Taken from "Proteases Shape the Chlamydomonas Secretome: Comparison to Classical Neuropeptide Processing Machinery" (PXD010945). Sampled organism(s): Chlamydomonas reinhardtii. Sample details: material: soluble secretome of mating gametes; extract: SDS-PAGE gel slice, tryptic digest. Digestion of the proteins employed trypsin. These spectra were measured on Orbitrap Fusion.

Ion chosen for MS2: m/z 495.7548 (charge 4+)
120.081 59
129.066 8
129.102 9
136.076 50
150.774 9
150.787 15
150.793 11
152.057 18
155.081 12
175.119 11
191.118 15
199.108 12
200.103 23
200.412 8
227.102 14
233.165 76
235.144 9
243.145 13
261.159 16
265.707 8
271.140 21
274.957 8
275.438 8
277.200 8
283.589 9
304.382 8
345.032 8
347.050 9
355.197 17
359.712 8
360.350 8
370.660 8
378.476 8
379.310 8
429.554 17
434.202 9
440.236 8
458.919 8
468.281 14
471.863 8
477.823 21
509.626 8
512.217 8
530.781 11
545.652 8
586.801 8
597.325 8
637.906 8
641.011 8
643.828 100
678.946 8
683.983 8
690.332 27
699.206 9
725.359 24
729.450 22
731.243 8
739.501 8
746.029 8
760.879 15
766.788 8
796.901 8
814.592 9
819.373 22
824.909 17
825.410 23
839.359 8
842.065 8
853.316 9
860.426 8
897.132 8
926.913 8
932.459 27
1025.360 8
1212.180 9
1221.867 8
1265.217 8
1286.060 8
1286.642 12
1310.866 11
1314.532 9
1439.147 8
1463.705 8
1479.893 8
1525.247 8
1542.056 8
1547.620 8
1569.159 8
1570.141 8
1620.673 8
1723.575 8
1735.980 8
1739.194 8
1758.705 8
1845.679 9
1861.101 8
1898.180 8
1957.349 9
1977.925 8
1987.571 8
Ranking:
1. LFAGAAYPEKLESYQHR	99%
Precursor error: -0.0 ppm | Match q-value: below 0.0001 | Taxon: Chlamydomonas reinhardtii | Neutral mass: 1978.990 Da
Assigned peaks: 175.119 [y(1)] | 440.236 [y(3)] | 690.332 [y(5)] | 819.373 [y(6)] | 932.459 [y(7)] | 530.781 [y(8)++] | 1286.642 [y(10)] | 643.828 [y(10)++] | 429.554 [y(10)+++] | 725.359 [y(11)++] | 760.879 [y(12)++] | 824.909 [y(14)++] | 860.426 [y(15)++] | 261.159 [b(2)] | 233.165 [a(2)] | 200.103 [int. AGA] | 271.140 [int. AGAA] | 355.197 [int. PEK] | 468.281 [int. PEKL] | 597.325 [int. PEKLE] | 120.081 [F immonium] | 136.076 [Y immonium] | 825.410 [y(14)++ iso1]